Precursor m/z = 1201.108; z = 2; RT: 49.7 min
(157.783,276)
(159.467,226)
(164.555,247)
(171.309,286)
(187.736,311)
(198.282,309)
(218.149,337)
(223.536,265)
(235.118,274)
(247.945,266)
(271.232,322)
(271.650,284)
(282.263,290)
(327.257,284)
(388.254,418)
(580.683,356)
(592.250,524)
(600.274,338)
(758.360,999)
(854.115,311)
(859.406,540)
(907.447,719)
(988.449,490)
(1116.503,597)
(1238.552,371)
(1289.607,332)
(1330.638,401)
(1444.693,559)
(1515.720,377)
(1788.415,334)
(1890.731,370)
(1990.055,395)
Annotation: nothing assigned
Peptide matches: unknown
Precursor neutral mass: 2400.201 Da

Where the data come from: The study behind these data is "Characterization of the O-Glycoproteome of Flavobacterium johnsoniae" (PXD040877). Species sampled: Flavobacterium johnsoniae UW101. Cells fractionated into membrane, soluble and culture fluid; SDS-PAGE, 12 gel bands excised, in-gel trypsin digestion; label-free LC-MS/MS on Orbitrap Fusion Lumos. Recorded for this sample: strain: UW101; extract: SDS-PAGE gel bands, trypsin digest. The enzyme used for digestion was trypsin. Instrument used: Orbitrap Fusion Lumos.